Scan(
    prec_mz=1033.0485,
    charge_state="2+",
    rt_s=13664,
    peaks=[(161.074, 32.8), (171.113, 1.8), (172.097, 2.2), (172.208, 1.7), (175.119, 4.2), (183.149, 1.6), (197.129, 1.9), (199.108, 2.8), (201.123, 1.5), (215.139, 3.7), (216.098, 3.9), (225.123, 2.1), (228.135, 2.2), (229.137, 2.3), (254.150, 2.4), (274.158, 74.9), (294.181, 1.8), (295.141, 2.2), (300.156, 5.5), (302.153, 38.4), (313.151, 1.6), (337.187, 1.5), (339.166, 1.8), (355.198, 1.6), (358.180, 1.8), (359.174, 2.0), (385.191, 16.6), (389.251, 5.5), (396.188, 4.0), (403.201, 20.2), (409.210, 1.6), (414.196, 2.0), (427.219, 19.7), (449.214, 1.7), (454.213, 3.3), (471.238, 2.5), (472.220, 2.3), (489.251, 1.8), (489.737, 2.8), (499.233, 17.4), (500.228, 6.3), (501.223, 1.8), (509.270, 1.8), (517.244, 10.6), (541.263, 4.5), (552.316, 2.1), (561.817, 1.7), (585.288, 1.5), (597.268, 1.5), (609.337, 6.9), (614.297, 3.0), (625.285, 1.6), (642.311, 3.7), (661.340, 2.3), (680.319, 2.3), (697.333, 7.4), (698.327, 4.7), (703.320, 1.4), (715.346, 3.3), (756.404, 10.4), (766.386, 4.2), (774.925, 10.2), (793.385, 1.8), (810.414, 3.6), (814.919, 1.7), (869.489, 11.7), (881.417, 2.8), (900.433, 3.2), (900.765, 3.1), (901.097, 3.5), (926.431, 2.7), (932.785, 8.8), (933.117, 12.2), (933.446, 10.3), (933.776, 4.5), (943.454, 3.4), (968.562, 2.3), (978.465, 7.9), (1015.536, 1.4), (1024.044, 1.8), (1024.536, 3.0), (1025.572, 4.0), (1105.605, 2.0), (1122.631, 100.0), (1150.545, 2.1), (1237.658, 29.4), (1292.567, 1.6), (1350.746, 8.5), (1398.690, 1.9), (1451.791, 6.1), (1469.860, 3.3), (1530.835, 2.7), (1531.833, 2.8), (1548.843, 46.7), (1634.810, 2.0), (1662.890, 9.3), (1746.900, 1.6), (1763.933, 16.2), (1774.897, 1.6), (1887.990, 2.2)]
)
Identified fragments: 175.119 y1, 389.251 y3, 552.316 y4, 609.337 y5, 756.404 y6, 869.489 y7, 968.562 y8, 1025.572 y9, 1122.631 y10, 561.817 y10++, 1237.658 y11, 1350.746 y12, 1451.791 y13, 1548.843 y14, 774.925 y14++, 1662.890 y15, 1763.933 y16, 302.153 b2, 403.201 b3, 517.244 b4, 614.297 b5, 715.346 b6, 943.454 b8, 1105.605 y10-NH3, 1530.835 y14-H2O, 1746.900 y16-NH3, 385.191 b3-H2O, 499.233 b4-H2O, 597.268 b5-NH3, 697.333 b6-H2O, 810.414 b7-H2O, 926.431 b8-NH3, 161.074 a1, 274.158 a2, 489.251 a4, 1024.044 precursor-H2O++, 1024.536 precursor-NH3++, 171.113 internal PT-CO, 197.129 internal IT-H2O, 199.108 internal PT, 215.139 internal IT, 216.098 internal TN, 254.150 internal PGV, 295.141 internal TNP-H2O, 313.151 internal TNP, 414.196 internal TNPT, 427.219 internal PTLD, 1531.833 y14-H2O 13C
Top candidate: (cam)-MITNPTLDPGVIFGYLTR
ID confidence: toss-up, 50%
Lower-ranked matches: M(cam)ITNPTLDPGVIFGYLTR [long shot, 20%]; another sequence or form [long shot, 30%]

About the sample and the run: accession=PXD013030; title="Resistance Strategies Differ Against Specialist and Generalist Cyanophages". The sample: organism: Synechococcus; treatment: cyanophage infection. enzyme=trypsin. Spectra were acquired by HCD fragmentation; the instrument was Q Exactive.